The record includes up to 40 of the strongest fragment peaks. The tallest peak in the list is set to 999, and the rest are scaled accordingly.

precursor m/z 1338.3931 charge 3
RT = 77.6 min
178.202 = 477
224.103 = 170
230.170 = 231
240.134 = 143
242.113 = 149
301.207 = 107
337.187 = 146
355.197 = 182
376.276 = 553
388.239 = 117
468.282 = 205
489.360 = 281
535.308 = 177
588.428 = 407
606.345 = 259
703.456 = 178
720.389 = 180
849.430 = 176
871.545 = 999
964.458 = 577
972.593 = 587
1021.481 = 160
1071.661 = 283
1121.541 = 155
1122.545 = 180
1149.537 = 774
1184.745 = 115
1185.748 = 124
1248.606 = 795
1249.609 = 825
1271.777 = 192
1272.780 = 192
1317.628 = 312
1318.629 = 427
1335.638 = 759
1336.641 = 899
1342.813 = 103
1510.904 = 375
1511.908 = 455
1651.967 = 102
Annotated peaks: [(376.276, "y1 +K[TMT6plex]"), (489.360, "y2 +I"), (588.428, "y3 +V"), (703.456, "y4 +D"), (871.545, "y6 +PA"), (972.593, "y7 +T"), (1071.661, "y8 +V"), (1184.745, "y9 +L"), (1271.777, "y10 +S"), (1342.813, "y11 +A"), (1510.904, "y13 +PA"), (301.207, "b1 +[TMT6plex]-A"), (388.239, "b2 +S"), (535.308, "b3 +F"), (606.345, "b4 +A"), (720.389, "b5 +N"), (849.430, "b6 +E"), (964.458, "b7 +D"), (1021.481, "b8 +G"), (1149.537, "b9 +Q"), (1248.606, "b10 +V"), (1335.638, "b11 +S"), (1317.628, "b11-H2O"), (1121.541, "a9"), (224.103, "internal SPG-H2O"), (240.134, "internal PAA"), (242.113, "internal SPG"), (355.197, "internal PGSL"), (468.282, "internal PGSLL"), (230.170, "tag ion"), (1122.545, "a9 M+1"), (1185.748, "y9 M+1"), (1249.609, "b10 M+1"), (1272.780, "y10 M+1"), (1318.629, "b11-H2O M+1"), (1336.641, "b11 M+1"), (1511.908, "y13 M+1")]
Best match: [TMT6plex]-ASFANEDGQVSPGSLLLAGAIAGM[Oxidation]PAASLVTPADVIK[TMT6plex] (confidence 98%)
PTMs: a TMT 6/10/11-plex tag on the N-terminus, oxidation on M24 and a TMT 6/10/11-plex tag on K37
Formula: C172[13C]8H296N42[15N]2O56S
Calculated monoisotopic mass: 4012.1597 Da
Explained intensity: 95%
Bonds covered: 22 of 36
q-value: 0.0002
Protein match: Electrogenic aspartate/glutamate antiporter SLC25A13, mitochondrial (Slc25a13, Q9QXX4)
Species: Mus musculus
Observed mass: 4012.157 Da

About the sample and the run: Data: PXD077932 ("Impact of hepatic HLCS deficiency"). Taxon: Mus musculus. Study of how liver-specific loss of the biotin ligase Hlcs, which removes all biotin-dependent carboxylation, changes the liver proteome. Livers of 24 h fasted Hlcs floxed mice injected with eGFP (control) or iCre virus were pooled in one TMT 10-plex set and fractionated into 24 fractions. enzyme=trypsin. Run on Orbitrap Fusion Lumos, fragmented with HCD.